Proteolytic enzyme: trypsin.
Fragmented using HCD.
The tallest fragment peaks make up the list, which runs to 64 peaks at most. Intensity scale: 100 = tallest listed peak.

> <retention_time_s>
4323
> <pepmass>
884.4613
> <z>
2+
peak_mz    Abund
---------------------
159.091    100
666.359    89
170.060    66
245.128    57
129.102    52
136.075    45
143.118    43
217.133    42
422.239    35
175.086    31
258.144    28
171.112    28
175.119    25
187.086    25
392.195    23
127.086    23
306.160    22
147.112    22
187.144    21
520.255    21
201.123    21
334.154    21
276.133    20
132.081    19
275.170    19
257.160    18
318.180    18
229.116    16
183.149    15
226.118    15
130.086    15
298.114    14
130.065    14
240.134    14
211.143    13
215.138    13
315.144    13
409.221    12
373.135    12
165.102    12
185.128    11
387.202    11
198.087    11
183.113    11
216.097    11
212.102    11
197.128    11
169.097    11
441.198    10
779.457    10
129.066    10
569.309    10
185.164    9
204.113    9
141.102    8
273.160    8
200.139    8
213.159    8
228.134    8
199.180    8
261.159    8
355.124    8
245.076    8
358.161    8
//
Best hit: GIFWQEDIIPFFQK
Est. probability: 99%
Mods: none
Calculated mass: 1766.9032 Da
Explained intensity: 41%
Bond coverage: 7 of 13
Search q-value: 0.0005
Precursor neutral mass: 1766.908 Da
Fragment ions: 159.091 = W immonium, 666.359 = y5, 129.102 = y1-H2O, 143.118 = a2, 422.239 = y3, 258.144 = y2-NH3, 171.112 = b2, 392.195 = int PFF, 147.112 = y1, 520.255 = int PFFQ, 275.170 = y2, 257.160 = y2-H2O, 318.180 = b3, 130.086 = y1-NH3, 373.135 = int QED, 569.309 = y4, 355.124 = int QED-H2O, 358.161 = int EDI